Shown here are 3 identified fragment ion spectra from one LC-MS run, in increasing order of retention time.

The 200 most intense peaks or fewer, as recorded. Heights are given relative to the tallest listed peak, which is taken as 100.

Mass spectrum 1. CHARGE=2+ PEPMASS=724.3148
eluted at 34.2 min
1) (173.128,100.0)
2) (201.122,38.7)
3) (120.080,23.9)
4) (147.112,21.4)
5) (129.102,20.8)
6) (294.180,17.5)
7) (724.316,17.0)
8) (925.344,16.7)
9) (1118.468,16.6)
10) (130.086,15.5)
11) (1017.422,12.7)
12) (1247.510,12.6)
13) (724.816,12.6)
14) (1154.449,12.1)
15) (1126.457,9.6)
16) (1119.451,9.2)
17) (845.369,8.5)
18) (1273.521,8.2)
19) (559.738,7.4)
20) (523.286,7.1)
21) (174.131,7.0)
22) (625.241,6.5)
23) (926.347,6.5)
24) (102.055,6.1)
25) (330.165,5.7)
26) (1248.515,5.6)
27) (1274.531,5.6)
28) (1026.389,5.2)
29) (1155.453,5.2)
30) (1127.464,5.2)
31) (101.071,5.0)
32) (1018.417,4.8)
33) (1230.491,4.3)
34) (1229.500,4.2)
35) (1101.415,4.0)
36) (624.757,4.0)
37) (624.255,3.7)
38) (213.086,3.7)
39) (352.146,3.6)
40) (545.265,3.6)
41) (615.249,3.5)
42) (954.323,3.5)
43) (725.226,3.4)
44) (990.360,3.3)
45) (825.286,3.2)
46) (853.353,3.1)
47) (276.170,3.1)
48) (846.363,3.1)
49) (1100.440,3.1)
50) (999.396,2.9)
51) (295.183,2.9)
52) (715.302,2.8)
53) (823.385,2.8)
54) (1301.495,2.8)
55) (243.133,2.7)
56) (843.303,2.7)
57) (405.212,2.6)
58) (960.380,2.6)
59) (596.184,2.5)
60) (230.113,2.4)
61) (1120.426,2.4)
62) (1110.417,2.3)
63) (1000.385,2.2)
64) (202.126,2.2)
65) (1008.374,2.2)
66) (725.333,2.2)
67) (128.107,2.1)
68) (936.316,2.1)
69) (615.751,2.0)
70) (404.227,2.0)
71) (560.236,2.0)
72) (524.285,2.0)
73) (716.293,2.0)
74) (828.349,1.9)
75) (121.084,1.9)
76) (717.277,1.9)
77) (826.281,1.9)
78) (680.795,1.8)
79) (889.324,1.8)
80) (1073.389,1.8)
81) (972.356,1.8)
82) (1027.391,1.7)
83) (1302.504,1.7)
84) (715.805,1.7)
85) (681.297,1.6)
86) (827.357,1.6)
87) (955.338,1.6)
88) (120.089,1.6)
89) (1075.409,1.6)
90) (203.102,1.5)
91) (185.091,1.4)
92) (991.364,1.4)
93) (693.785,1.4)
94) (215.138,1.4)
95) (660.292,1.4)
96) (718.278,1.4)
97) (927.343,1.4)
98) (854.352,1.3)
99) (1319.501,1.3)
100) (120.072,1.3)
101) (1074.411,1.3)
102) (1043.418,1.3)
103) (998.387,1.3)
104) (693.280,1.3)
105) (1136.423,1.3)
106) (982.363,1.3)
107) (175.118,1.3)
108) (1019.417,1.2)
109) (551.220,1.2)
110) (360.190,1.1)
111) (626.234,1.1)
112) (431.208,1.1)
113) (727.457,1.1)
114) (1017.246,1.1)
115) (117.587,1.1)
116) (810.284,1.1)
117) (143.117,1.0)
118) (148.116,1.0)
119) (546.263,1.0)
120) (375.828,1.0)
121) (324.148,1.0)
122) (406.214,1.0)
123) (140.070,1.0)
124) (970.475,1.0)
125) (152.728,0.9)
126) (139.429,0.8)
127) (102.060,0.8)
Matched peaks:
y1: 147.112
y2: 294.180
y4: 523.286
y5: 660.292
y7: 845.369
y9: 1017.422
y10: 1118.468
y10^2+: 559.738
y11: 1247.510
y11^2+: 624.255
y12^2+: 680.795
b2: 201.122
b3: 330.165
b4: 431.208
b9: 925.344
b10: 1026.389
b11: 1154.449
y1-H2O: 129.102
y1-NH3: 130.086
y2-H2O: 276.170
y3-H2O: 404.227
y3-NH3: 405.212
y7-H2O: 827.357
y7-NH3: 828.349
y9-H2O: 999.396
y9-NH3: 1000.385
y10-NH3^2+: 551.220
y11-H2O: 1229.500
y11-NH3: 1230.491
y11-H2O^2+: 615.249
b10-H2O: 1008.374
a2: 173.128
a11: 1126.457
prec-H2O^2+: 715.302
prec^2+: 724.316
internal LE-CO: 215.138
internal TQ: 230.113
internal LE: 243.133
Q immonium: 101.071
E immonium: 102.055
F immonium: 120.080
F immonium iso1: 121.084
y1 iso1: 148.116
a2 iso1: 174.131
b2 iso1: 202.126
y2 iso1: 295.183
y3-NH3 iso1: 406.214
y4 iso1: 524.285
y10^2+ iso1: 560.236
y11-H2O^2+ iso1: 615.751
y11^2+ iso1: 624.757
y12^2+ iso1: 681.297
prec-H2O^2+ iso1: 715.805
prec^2+ iso1: 724.816
b9 iso1: 926.347
b9 iso2: 927.343
y9 iso1: 1018.417
y9 iso2: 1019.417
b10 iso1: 1027.391
a11 iso1: 1127.464
b11 iso1: 1155.453
y11 iso1: 1248.515
Peptide: SLETGDANDTQFK with a sodium ion in place of a proton (+21.982 Da) (unlocalised), fairly confident, 90%

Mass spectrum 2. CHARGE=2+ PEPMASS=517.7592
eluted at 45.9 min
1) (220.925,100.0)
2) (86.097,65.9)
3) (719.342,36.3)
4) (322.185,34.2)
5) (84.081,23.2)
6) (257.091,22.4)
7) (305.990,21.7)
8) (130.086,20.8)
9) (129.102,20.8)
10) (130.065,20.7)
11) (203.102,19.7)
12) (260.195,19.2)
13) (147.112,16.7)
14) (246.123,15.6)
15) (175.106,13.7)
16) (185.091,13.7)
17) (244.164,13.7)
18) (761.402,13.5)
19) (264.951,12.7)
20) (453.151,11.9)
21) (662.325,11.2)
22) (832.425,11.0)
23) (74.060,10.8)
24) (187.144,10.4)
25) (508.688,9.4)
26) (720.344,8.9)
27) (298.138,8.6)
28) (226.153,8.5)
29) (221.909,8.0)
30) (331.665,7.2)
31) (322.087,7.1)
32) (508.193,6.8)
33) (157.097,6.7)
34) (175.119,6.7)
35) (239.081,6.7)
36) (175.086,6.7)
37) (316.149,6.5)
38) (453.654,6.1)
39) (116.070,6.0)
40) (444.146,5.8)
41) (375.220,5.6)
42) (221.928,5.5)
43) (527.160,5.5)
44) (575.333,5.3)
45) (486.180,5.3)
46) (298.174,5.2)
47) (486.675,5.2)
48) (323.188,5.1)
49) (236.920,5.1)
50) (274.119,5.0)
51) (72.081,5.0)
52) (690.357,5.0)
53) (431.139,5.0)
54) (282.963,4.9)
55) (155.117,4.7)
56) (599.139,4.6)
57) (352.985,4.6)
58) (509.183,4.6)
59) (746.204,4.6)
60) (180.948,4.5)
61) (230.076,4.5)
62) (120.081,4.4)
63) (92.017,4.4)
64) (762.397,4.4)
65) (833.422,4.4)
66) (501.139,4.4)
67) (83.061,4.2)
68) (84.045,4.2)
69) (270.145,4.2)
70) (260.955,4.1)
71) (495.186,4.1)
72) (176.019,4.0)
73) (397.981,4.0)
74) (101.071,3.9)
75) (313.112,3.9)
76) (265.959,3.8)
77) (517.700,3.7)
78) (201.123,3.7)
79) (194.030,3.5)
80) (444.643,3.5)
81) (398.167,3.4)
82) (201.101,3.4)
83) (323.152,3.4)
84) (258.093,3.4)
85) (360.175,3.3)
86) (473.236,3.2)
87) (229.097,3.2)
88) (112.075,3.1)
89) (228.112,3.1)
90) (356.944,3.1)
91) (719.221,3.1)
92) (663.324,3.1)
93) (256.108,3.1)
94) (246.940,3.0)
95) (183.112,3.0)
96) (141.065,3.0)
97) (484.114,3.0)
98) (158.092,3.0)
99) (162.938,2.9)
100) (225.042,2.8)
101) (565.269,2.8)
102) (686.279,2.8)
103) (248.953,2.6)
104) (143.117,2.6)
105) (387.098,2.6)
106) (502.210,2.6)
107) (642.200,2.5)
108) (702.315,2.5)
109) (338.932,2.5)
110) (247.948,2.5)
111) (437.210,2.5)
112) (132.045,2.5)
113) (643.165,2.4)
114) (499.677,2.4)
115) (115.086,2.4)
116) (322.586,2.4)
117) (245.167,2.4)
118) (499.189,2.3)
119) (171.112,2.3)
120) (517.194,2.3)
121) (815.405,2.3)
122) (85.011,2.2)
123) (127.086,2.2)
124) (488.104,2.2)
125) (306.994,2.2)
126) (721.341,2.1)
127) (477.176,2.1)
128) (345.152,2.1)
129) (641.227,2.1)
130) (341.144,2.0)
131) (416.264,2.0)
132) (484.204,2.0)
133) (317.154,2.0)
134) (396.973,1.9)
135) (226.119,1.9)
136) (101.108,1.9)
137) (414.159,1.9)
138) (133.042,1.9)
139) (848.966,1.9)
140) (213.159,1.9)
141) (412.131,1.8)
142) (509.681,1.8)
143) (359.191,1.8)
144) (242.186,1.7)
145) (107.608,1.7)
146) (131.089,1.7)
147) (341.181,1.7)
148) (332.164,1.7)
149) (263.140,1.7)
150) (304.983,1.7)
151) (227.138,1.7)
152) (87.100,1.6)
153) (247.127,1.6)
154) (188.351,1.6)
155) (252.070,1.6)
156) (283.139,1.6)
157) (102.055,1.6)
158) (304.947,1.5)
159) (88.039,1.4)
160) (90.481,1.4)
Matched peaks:
y1: 175.119
y2: 322.185
y3: 437.210
y4: 565.269
y4^2+: 283.139
y5: 662.325
y5^2+: 331.665
y6: 719.342
y6^2+: 360.175
y7: 832.425
b2: 203.102
y1-NH3: 158.092
y5-NH3^2+: 323.152
y6-NH3: 702.315
y7-NH3: 815.405
b2-H2O: 185.091
b3-H2O: 298.174
a1: 74.060
a2: 175.106
internal PQD: 341.144
internal GPQD: 398.167
Q-NH3 immonium: 84.045
L/I immonium: 86.097
D immonium: 88.039
Q immonium: 101.071
F immonium: 120.081
L/I immonium iso1: 87.100
y2 iso1: 323.188
y5^2+ iso1: 332.164
y5 iso1: 663.324
y6 iso1: 720.344
y6 iso2: 721.341
y7 iso1: 833.422
Peptide: TTIGPQDFR, fairly confident, 90%
Precursor mass error: -14.9 ppm

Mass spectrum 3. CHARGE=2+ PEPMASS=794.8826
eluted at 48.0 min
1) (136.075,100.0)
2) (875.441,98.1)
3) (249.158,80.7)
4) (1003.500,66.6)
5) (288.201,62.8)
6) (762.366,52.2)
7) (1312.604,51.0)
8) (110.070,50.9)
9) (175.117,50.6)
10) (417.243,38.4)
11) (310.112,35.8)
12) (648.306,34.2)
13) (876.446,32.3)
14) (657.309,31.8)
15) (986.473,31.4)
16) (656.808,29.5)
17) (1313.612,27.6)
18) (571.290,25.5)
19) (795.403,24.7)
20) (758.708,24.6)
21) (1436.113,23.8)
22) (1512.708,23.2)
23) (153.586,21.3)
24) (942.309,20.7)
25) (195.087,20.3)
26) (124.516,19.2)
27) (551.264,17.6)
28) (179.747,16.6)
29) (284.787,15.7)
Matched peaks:
y1: 175.117
y2: 288.201
y3: 417.243
y6: 762.366
y7: 875.441
y8: 1003.500
y11: 1312.604
y11^2+: 656.808
y8-NH3: 986.473
a2: 249.158
internal GH: 195.087
internal N[Deamidated]GH: 310.112
H immonium: 110.070
Y immonium: 136.075
y11^2+ iso1: 657.309
y7 iso1: 876.446
y11 iso1: 1313.612
Peptide: YLN[Deamidated]GHQLTEDEIR, fairly confident, 90%
Precursor mass error: -1.4 ppm

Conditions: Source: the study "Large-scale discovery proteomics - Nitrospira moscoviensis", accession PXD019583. The sample comes from Nitrospira moscoviensis. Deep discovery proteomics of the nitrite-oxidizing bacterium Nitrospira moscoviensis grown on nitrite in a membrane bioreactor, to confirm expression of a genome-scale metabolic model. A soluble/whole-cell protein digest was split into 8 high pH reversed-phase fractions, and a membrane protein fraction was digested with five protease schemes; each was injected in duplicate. Sample conditions: run type: fraction series; strain: M-1; genome: NZ_CP011801.1; material: cells; medium: NOB mineral salts medium with nitrite; setting: membrane bioreactor, steady state; extract: soluble protein fraction, high pH reversed-phase fractionated; fraction: high pH fraction 2. The proteins underwent trypsin digestion. These spectra were measured on Q Exactive.